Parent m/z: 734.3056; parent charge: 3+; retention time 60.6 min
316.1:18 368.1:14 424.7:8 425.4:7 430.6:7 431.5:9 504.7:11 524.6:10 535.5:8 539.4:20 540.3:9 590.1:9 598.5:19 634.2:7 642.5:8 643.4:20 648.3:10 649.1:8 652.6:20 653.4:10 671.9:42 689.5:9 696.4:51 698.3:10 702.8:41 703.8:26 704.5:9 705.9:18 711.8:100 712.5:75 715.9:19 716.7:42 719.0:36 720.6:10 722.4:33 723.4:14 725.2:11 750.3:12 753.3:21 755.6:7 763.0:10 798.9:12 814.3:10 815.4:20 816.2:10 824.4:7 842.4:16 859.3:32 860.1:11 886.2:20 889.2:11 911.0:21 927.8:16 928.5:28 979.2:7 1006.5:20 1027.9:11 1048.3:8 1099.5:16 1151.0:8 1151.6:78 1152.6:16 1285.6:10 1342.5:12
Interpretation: C[Pyro-carbamidomethyl]EASSSSLNEFFYGDVDYK, probability 35%
Matched peaks:
316.1 18 a3+
368.1 14 ?
424.7 8 ?
425.4 7 y3+
430.6 7 y7++
431.5 9 ?
504.7 11 ?
524.6 10 ?
535.5 8 ?
539.4 20 ?
540.3 9 ?
590.1 9 ?
598.5 19 b11++
634.2 7 ?
642.5 8 ?
643.4 20 ?
648.3 10 ?
649.1 8 ?
652.6 20 ?
653.4 10 ?
671.9 42 b12++
689.5 9 ?
696.4 51 y6+
698.3 10 ?
702.8 41 ?
703.8 26 ?
704.5 9 ?
705.9 18 ?
711.8 100 ?
712.5 75 ?
715.9 19 ?
716.7 42 ?
719.0 36 ?
720.6 10 ?
722.4 33 ?
723.4 14 ?
725.2 11 ?
750.3 12 ?
753.3 21 b13++
755.6 7 y12++
763.0 10 ?
798.9 12 y13++
814.3 10 ?
815.4 20 ?
816.2 10 ?
824.4 7 ?
842.4 16 y14++ or y7-NH3+
859.3 32 y7+
860.1 11 y7+ 13C
886.2 20 y15++
889.2 11 b16++
911.0 21 ?
927.8 16 ?
928.5 28 ?
979.2 7 ?
1006.5 20 y8+
1027.9 11 b18++
1048.3 8 b10+
1099.5 16 ?
1151.0 8 ?
1151.6 78 ?
1152.6 16 ?
1285.6 10 ?
1342.5 12 b12+

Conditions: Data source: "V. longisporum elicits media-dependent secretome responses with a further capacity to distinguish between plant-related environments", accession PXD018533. The sample derives from Verticillium longisporum. Sample conditions: strain: Vl43; material: culture supernatant (exoproteome); medium: simulated xylem medium; time: 4 days in test medium after 4 days pre-culture. Protease: trypsin. The peptide ions were fragmented by CID; the mass spectrometer was LTQ Orbitrap Velos. The fragment scans are low resolution (about ±0.5 m/z).